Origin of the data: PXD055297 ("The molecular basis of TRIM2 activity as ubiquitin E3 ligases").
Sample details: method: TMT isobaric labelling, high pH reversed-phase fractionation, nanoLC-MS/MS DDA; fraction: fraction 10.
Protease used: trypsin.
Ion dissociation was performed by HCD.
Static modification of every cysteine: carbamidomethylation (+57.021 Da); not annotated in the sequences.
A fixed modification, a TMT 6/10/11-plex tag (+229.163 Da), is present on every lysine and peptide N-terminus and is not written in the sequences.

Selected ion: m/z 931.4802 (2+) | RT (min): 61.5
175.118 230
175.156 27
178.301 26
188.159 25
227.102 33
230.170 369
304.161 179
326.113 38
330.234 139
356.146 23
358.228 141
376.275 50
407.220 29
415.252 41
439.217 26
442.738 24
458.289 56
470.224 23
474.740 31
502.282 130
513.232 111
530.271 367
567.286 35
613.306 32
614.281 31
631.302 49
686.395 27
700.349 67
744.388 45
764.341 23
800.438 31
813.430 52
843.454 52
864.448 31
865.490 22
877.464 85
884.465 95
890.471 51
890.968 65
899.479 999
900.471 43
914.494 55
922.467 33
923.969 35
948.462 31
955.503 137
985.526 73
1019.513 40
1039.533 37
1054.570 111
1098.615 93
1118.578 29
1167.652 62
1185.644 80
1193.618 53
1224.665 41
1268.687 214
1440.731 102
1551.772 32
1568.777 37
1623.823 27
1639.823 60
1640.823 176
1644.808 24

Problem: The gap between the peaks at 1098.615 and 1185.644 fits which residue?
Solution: The two peaks differ by 87.029; this matches serine (S), residue mass 87.032.

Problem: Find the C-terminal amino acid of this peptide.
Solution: R (arginine).

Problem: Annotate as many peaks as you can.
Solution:
175.118,y1
304.161,y2
631.302,y5
744.388,y6
843.454,y7
914.494,y8
985.526,y9
1098.615,y10
1185.644,y11
358.228,b1
415.252,b2
530.271,b3
764.341,b5
948.462,b7
1019.513,b8
1118.578,b9
513.232,y4-17
614.281,y5-17
1268.687,y12-64
1440.731,y14-64
700.349,b5-64
813.430,b6-64
884.465,b7-64
955.503,b8-64
1054.570,b9-64
1167.652,b10-64
330.234,a1
502.282,a3
899.479,precursor-64(2+)
922.467,precursor-18(2+)
356.146,internal PEE
230.170,tag ion

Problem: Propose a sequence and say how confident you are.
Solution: QGDM[Oxidation]SLAAVLTPEER
Estimated confidence: near certain
Lower-ranked matches: none

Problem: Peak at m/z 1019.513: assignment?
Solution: That's b8 at m/z 1019.513, in other words the first 8 residues (QGDMSLAA), charge 1+.

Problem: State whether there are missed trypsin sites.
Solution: None were missed.